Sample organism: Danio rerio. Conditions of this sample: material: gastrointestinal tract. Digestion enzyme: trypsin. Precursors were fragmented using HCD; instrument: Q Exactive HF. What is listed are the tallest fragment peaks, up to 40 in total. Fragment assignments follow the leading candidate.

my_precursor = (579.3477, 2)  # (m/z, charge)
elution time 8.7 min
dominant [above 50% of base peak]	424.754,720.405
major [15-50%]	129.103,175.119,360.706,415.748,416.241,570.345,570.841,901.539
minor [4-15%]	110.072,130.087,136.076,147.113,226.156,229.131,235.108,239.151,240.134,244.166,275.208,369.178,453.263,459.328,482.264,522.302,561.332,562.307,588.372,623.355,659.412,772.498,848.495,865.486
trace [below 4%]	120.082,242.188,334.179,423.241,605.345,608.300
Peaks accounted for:
* 129.103 = y1-H2O+
* 130.087 = y1-NH3+
* 147.113 = y1+
* 239.151 = b2-H2O+
* 240.134 = b2-NH3+
* 275.208 = y2+
* 369.178 = b3-NH3+
* 459.328 = y4+
* 482.264 = b4-NH3+
* 570.345 = prec-H2O++
* 570.841 = prec-NH3++
* 588.372 = y5+
* 659.412 = y6+
* 772.498 = y7+
* 865.486 = b8-H2O+
* 901.539 = y8+
Likeliest peptide: QKEIAEALKK (very high)
PTMs: none
Molecular formula: C51H92N14O16
Calculated monoisotopic mass: 1156.6816 Da
Backbone bonds with an ion: 7 of 9
Source protein: Aldehyde dehydrogenase family 3 member A2b isoform X1 (aldh3a2b, A0AC58I8M7)
Position in protein: 41-50
Observed mass: 1156.681 Da